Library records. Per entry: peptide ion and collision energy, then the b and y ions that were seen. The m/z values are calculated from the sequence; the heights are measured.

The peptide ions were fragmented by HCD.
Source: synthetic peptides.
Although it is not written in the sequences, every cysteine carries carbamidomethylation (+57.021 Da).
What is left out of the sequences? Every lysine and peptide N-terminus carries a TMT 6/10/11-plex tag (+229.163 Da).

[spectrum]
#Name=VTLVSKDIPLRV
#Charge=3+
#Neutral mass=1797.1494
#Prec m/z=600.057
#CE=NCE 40
|mz|rel. int.|Annotation|
|:-:|:-:|:-:|
|274.187|2|y2|
|329.239|18|b1|
|430.286|10|b2|
|484.324|14|y4|
|535.350|1|y7++|
|543.370|15|b3|
|543.868|4|b6++|
|578.866|4|y8++|
|597.408|44|y5|
|601.381|100|b7++|
|628.400|3|y9++|
|642.439|6|b4|
|657.924|19|b8++|
|684.942|2|y10++|
|706.450|2|b9++|
|712.435|2|y6|
|729.471|2|b5|
|735.466|11|y11++|
|762.992|5|b10++|
|1156.725|2|y8|

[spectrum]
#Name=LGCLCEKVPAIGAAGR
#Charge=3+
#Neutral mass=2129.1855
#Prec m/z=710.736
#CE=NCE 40
|mz|rel. int.|Annotation|
|:-:|:-:|:-:|
|175.119|37|y1|
|232.140|6|y2|
|303.178|6|y3|
|343.254|31|b1|
|374.215|4|y4|
|400.276|13|b2|
|431.236|16|y5|
|544.320|12|y6|
|560.306|19|b3|
|584.872|8|y10++|
|615.357|10|y7|
|649.393|3|y11++|
|660.364|50|b7++|
|673.390|13|b4|
|709.899|33|b8++|
|712.410|100|y8|
|729.408|5|y12++|
|758.425|3|b9++|
|785.951|8|y13++|
|793.944|19|b10++|
|811.478|20|y9|
|833.421|10|b5|
|850.486|5|b11++|
|865.966|4|y14++|
|878.996|9|b12++|
|894.477|19|y15++|
|914.515|4|b13++|
|962.464|17|b6|
|1168.736|4|y10|

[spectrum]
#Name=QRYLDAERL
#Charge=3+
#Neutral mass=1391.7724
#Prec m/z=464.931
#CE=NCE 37
|mz|rel. int.|Annotation|
|:-:|:-:|:-:|
|132.102|5|y1|
|257.669|28|b2++|
|288.203|16|y2|
|339.200|7|b3++|
|358.229|19|b1|
|395.742|6|b4++|
|453.256|100|b5++|
|488.283|53|y4|
|488.774|21|b6++|
|518.283|3|y8++|
|553.296|40|b7++|
|603.310|58|y5|
|716.394|16|y6|
|879.457|14|y7|

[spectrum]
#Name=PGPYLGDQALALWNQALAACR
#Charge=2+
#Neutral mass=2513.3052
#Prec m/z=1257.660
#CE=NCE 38
|mz|rel. int.|Annotation|
|:-:|:-:|:-:|
|175.119|57|y1|
|335.150|12|y2|
|384.244|100|b2|
|406.187|15|y3|
|477.224|28|y4|
|590.308|17|y5|
|644.361|79|b4|
|661.345|11|y6|
|757.445|39|b5|
|789.404|14|y7|
|903.447|24|y8|
|929.493|84|b7|
|1089.526|21|y9|
|1128.589|31|b9|
|1202.610|15|y10|
|1241.673|16|b10|
|1273.647|25|y11|
|1312.710|32|b11|
|1425.794|22|b12|
|1585.827|27|y14|

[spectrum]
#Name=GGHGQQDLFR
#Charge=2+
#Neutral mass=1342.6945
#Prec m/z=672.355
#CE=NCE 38
|mz|rel. int.|Annotation|
|:-:|:-:|:-:|
|175.119|52|y1|
|287.192|7|b1|
|322.187|8|y2|
|333.680|16|b5++|
|344.213|12|b2|
|397.709|14|b6++|
|435.271|82|y3|
|455.222|100|b7++|
|481.272|24|b3|
|500.752|4|y8++|
|511.764|16|b8++|
|538.294|13|b4|
|550.298|5|y4|
|666.352|12|b5|
|678.357|3|y5|
|794.411|5|b6|
|806.416|5|y6|
|863.437|17|y7|
|909.438|50|b7|
|1022.522|8|b8|
|1057.517|7|y9|
|1169.590|12|b9|

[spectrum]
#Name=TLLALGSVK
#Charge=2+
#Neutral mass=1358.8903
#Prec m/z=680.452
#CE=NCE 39
|mz|rel. int.|Annotation|
|:-:|:-:|:-:|
|331.218|75|b1|
|376.276|71|y1|
|444.302|95|b2|
|475.344|24|y2|
|557.386|93|b3|
|562.376|26|y3|
|619.398|89|y4|
|628.423|100|b4|
|732.482|55|y5|
|741.507|37|b5|
|798.529|19|b6|
|803.519|62|y6|
|885.561|17|b7|
|916.603|29|y7|
|984.629|5|b8|
|1029.687|17|y8|

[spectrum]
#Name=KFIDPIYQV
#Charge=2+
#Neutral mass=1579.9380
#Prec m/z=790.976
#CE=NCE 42
|mz|rel. int.|Annotation|
|:-:|:-:|:-:|
|118.086|2|y1|
|246.145|2|y2|
|481.807|100|b4++|
|530.334|21|b5++|
|586.876|7|b6++|
|587.428|14|b1|
|734.497|9|b2|
|847.581|4|b3|
|962.608|18|b4|
|1059.660|1|b5|
|1172.744|1|b6|

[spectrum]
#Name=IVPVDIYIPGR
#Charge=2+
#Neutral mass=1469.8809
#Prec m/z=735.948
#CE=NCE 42
|mz|rel. int.|Annotation|
|:-:|:-:|:-:|
|175.119|25|y1|
|232.140|2|y2|
|329.193|53|y3|
|343.254|100|b1|
|442.323|51|b2|
|539.375|1|b3|
|605.341|8|y5|
|638.444|3|b4|
|718.425|46|y6|
|753.471|32|b5|
|833.452|5|y7|
|866.555|10|b6|
|932.520|2|y8|
|1029.573|25|y9|
|1128.641|7|y10|

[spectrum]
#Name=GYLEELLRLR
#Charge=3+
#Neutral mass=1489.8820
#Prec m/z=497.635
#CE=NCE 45
|mz|rel. int.|Annotation|
|:-:|:-:|:-:|
|175.119|61|y1|
|222.656|1|y3++|
|279.198|3|y4++|
|287.192|47|b1|
|288.203|25|y2|
|335.740|15|y5++|
|400.261|7|y6++|
|444.304|3|y3|
|450.255|100|b2|
|464.782|1|y7++|
|521.324|5|y8++|
|557.388|5|y4|
|563.339|50|b3|
|602.350|2|b8++|
|602.856|2|y9++|
|670.472|4|y5|
|692.382|44|b4|
|799.515|4|y6|
|821.424|22|b5|
|928.557|5|y7|
|934.508|4|b6|
|1041.641|2|y8|
|1047.592|2|b7|